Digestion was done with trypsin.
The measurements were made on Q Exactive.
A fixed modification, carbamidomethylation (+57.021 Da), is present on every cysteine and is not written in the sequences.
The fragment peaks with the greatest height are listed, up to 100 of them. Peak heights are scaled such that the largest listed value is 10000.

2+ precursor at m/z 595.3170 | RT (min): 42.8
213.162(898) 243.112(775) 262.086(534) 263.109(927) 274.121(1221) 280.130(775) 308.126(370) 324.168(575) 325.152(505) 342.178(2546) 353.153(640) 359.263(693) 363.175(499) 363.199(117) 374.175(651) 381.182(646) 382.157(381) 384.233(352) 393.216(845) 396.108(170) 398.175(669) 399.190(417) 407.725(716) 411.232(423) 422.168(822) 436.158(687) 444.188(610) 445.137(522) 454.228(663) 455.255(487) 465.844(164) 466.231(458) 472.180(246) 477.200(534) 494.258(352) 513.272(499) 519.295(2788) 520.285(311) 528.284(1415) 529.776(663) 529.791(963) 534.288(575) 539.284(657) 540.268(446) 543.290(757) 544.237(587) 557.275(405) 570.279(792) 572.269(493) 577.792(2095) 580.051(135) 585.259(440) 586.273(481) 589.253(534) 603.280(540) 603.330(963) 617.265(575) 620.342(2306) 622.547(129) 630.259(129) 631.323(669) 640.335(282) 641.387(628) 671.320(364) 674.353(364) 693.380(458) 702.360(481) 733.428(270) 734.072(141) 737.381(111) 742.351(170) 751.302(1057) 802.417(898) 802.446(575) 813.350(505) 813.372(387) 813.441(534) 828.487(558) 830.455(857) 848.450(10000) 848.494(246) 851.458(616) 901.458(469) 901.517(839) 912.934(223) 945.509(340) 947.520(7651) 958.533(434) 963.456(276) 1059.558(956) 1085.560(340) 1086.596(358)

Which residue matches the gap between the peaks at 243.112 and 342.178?
The separation is 99.066, consistent with valine (V) at residue mass 99.068.

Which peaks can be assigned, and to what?
848.45 is y7; 947.52 is y8; 519.30 is y4; 342.18 is b3; 620.34 is y5; 274.12 is internal CL; 830.46 is y7-H2O; 570.28 is b5; 243.11 is b2; 359.26 is y3; 529.78 is y9-NH3 2+; 324.17 is b3-H2O; 262.09 is internal TC; 325.15 is b3-NH3; 813.35 is b7-H2O; 733.43 is y6

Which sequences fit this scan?
NQVS(+27.99)LTCLVK
Estimated probability: 0.90

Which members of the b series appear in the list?
b2, b3 and b5.

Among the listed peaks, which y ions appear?
y3, y4, y5, y6, y7 and y8.

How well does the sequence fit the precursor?
Expected m/z 595.3159; deviation +1.8 ppm.

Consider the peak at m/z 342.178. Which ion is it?
The m/z 342.178 peak is b3, meaning the first 3 residues (NQV), charge 1+.